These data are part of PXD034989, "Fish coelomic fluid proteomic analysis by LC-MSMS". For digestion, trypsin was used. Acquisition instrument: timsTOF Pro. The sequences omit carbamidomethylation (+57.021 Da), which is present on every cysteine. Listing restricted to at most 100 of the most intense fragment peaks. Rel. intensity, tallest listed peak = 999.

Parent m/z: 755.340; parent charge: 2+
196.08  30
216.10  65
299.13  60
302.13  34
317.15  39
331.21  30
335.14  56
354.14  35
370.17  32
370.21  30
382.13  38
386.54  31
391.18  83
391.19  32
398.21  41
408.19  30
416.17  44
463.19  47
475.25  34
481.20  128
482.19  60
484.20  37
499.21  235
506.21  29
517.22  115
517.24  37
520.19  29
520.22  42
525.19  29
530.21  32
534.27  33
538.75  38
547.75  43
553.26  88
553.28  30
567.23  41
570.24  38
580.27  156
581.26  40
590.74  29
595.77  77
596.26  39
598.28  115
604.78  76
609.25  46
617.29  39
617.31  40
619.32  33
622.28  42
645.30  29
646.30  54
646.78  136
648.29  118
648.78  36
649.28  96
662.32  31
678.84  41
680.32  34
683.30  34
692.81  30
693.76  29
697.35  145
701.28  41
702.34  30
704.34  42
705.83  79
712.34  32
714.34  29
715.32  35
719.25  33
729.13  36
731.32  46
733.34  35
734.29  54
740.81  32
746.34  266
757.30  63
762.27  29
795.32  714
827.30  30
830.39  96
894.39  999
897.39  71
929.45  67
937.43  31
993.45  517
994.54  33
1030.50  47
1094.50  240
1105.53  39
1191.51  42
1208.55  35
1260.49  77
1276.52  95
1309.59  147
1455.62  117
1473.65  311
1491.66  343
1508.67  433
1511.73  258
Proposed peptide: EATNTVVM[Oxidation]QEDEK
Confidence: confident, 99%
Modified residues: oxidation on M8; Molecular formula: C60H100N16O27S; Calculated mass: 1508.6665 Da; Intensity explained: 48%; Bond coverage: 8 of 12
Annotation: 894.39 y7; 795.32 y6; 993.45 y8; 746.34 p-H2O^2; 1094.50 y9; 499.21 b5-H2O; 1309.59 y11; 697.35 b7-H2O; 646.78 y11-NH3^2; 517.22 b5; 598.28 b6-H2O; 391.18 y3; 595.77 y10-H2O^2; 604.78 y10^2; 216.10 int(TN); 646.30 y11-H2O^2; 1030.50 y9-CH4SO; 416.17 b4; 547.75 y9^2; 520.22 y4; 1191.51 y10-NH3; 596.26 y10-NH3^2; 538.75 y9-H2O^2; 1208.55 y10; 302.13 b3